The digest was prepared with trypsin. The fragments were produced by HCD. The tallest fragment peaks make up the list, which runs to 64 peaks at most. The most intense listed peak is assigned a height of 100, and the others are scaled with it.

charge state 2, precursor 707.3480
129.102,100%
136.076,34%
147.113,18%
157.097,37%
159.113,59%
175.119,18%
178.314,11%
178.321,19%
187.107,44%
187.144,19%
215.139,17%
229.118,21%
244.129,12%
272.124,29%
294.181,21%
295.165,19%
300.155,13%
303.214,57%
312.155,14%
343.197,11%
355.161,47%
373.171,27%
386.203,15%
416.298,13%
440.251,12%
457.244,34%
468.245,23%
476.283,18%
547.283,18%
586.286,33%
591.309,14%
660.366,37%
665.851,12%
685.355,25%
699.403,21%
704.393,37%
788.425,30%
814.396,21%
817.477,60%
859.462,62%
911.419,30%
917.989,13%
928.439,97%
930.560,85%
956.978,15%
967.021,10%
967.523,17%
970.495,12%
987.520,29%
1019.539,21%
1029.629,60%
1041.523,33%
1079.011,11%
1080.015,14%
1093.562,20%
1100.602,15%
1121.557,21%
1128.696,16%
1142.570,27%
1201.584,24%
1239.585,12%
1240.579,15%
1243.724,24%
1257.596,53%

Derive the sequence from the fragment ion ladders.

From precursor m/z 707.3480 and charge 2+, the neutral mass comes to 1412.681 Da.

Stepping through the y ions from the C-terminus, beginning from water plus a proton (19.018):
y1 147.113: +128.095 = K
y2 294.181: +147.068 = F
y3 457.244: +163.063 = Y
y4 586.286: +129.042 = E
y5 685.355: +99.069 = V
y6 814.396: +129.041 = E
y7 928.439: +114.043 = N
y8 1041.523: +113.084 = L/I
y9 1142.570: +101.047 = T
y10 1257.596: +115.026 = D
Mass difference, last y ion to MH+: 156.09 = maybe R, or G + V; order not shown

The b-ion series, read from the N-terminus, with a start of 1.007 (one proton):
b? 157.097: +156.090 = maybe R, or G + V; order not shown
b? 272.124: +115.027 = D
b? 373.171: +101.047 = T

The steps fix <gap 156.090>DTLNEVEYFK, where a mass stands for residues that they leave open. Any L could be I.

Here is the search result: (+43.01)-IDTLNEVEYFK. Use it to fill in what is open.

The gap of 156.090 is (+43.01)-I, calculated 156.090.
Peptide mass: 1412.682 Da (calculated).

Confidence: 0.85
What each peak is: a1 = 129.102, imm(Y) = 136.076, y1 = 147.113, b1 = 157.097, int TL-28 = 187.144, int TL = 215.139, int EV = 229.118, a2 = 244.129, b2 = 272.124, y2 = 294.181, b3-18 = 355.161, b3 = 373.171, y3 = 457.244, b4-18 = 468.245, y4 = 586.286, y5 = 685.355, y6 = 814.396, y7-17 = 911.419, y7 = 928.439, y8 = 1041.523, y9 = 1142.570, y10-18 = 1239.585, y10-17 = 1240.579, y10 = 1257.596